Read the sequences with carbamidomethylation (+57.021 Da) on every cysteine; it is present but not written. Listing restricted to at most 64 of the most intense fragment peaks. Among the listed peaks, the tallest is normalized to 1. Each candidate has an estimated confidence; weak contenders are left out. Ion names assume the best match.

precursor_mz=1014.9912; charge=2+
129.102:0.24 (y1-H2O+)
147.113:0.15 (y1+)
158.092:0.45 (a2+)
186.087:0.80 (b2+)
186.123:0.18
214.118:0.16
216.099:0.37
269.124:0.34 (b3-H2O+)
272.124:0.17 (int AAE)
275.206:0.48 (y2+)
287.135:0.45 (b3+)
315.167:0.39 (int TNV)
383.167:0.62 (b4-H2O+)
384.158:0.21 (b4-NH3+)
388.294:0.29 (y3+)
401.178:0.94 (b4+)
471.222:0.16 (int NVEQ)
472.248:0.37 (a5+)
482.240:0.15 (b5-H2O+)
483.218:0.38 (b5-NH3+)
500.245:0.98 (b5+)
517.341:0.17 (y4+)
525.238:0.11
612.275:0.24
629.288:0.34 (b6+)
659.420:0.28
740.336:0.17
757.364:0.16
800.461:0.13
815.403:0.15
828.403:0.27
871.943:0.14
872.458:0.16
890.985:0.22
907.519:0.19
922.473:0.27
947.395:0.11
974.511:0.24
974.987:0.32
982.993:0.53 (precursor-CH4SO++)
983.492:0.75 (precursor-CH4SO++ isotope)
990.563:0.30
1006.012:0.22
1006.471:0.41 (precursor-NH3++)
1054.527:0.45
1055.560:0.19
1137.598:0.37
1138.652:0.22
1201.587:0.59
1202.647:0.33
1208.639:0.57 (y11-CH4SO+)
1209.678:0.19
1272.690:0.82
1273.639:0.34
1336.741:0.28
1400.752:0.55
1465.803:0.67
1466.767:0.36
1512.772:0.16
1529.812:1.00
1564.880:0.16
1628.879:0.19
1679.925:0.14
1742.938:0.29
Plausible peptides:
1. NATNVEQSFM[Oxidation]TMAAEIKK, probability 0.65
2. NATNVEQSFMTM[Oxidation]AAEIKK, probability 0.30
The doubt is over which residue is modified.
Protein match: Ras-related protein Rab-1A (RAB1A, P62820)
Position in protein: 157-174
Organism: Homo sapiens
Precursor neutral mass: 2027.968 Da

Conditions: Sample from Homo sapiens. Proteins were subjected to digestion with trypsin. How were the ions fragmented? By HCD.